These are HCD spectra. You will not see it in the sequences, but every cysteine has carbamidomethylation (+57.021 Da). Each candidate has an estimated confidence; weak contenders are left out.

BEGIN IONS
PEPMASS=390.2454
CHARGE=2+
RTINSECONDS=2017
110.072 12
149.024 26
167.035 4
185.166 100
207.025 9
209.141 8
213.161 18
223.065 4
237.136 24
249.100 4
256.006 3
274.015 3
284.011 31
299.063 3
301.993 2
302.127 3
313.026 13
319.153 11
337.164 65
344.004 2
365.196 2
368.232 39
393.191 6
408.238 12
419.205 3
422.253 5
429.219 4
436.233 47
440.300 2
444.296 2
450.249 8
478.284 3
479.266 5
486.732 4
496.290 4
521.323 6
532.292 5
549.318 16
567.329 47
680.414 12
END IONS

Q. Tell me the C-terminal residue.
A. Leucine or isoleucine (L/I).

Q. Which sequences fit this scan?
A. VIAQHVL [0.99]

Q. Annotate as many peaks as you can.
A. a2 (185.166), int AQH (337.164), y5 (567.329), int AQHV (436.233), y3 (368.232), int HV (237.136), b2 (213.161), b5 (549.318), y6 (680.414), imm(H) (110.072), int HV-CO (209.141), int IAQH (450.249), a5 (521.323), b5-NH3 (532.292), y4-NH3 (479.266), y4 (496.290), y4-H2O (478.284), int QHV (365.196)

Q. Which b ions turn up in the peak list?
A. b2 and b5.

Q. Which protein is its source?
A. Breast cancer anti-estrogen resistance protein 3 (BCAR3, O75815), residues 551 to 557.

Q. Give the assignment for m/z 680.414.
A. Ion y6 is the peak at m/z 680.414: the last 6 residues (IAQHVL), charge 1+.

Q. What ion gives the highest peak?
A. Ion a2 is the peak at m/z 185.166: the first 2 residues (VI), charge 1+, minus CO.